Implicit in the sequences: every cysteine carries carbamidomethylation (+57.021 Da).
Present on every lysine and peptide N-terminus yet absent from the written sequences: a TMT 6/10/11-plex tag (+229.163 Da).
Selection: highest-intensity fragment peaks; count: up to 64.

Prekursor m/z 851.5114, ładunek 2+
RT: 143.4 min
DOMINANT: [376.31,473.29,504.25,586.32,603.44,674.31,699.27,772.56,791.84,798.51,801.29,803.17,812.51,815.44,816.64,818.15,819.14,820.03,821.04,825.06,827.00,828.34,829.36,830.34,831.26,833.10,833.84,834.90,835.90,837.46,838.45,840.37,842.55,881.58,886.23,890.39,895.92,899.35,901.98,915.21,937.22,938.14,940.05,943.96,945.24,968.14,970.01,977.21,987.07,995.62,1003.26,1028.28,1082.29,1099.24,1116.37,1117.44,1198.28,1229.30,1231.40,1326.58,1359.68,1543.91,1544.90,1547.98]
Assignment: LGADLLSEAVQK, 0.99
Mods: only the fixed ones
Formula: C70[13C]8H134N16[15N]2O23
Matched intensity: 32%
Cleavages seen: 10 of 11
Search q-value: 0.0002
Species: Homo sapiens
Residues whose order the peaks leave open: G2-A3
Labelled peaks:
* 376.31 = y1+
* 504.25 = y2+
* 603.44 = y3+
* 674.31 = y4+
* 803.17 = y5+
* 890.39 = y6+
* 1003.26 = y7+
* 1116.37 = y8+
* 1231.40 = y9+
* 1359.68 = y11+
* 586.32 = b4+
* 699.27 = b5+
* 812.51 = b6+
* 899.35 = b7+
* 1028.28 = b8+
* 1326.58 = b11+
* 842.55 = parent-H2O++
* 1117.44 = y8+ isotope

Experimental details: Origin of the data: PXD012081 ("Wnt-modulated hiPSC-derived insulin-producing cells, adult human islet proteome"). Material from Homo sapiens was analysed. The sample: run type: fraction series; material: hiPSC-derived pancreatic endocrine cells and adult pancreatic islets (mixed in TMT pool); extract: basic pH reversed-phase peptide fraction. The protease used was trypsin. Tandem mass spectra were obtained on Orbitrap Fusion by means of CID fragmentation. Fragment masses are of low resolution, good to about 0.5 m/z.